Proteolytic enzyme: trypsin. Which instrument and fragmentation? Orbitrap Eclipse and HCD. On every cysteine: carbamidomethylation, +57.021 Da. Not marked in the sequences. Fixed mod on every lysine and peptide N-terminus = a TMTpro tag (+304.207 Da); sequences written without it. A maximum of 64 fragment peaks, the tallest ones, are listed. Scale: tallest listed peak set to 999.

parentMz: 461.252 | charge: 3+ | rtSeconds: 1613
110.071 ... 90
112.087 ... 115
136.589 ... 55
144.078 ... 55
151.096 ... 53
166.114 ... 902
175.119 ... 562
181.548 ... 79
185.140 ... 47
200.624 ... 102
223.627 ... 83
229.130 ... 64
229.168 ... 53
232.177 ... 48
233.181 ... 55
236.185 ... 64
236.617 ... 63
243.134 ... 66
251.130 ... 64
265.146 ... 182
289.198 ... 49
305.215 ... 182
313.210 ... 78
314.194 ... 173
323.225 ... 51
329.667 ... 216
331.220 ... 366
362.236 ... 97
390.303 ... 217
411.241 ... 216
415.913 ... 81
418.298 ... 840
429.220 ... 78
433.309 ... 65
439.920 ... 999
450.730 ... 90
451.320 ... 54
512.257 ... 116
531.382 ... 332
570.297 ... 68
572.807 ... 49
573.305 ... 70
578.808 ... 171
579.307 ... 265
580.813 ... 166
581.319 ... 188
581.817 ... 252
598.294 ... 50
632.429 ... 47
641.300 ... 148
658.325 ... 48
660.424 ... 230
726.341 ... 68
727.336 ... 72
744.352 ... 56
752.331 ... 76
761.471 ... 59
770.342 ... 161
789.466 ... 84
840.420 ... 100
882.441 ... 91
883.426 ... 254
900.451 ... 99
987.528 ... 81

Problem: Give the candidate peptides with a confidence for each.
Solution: IIEEM(+15.99)DRR, 99%

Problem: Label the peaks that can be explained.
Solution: parent-CH4SO 3+ at 439.920, y2 2+ at 166.114, b1 at 418.298, y1 at 175.119, y2 at 331.220, b2 at 531.382, b3 at 660.424, a1 at 390.303, whole tag at 305.215, y2-NH3 at 314.194, immonium R-NH3 at 112.087, y7-CH4SO at 900.451, b4 at 789.466, y3 2+ at 223.627, b6-CH4SO at 987.528, y3-NH3 at 429.220, y2-H2O at 313.210, a4 at 761.471, y5-CH4SO at 658.325, a3 at 632.429

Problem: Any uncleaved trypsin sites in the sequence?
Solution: 1 (after R7).

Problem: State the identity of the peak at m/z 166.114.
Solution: m/z 166.114 is due to y2 2+, that is, the last 2 residues (RR), charge 2+.

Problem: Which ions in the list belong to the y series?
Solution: y1, y2 and y3.

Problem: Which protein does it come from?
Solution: Glutamate receptor 3 (Gria3, Q9Z2W9), residues 199 to 206.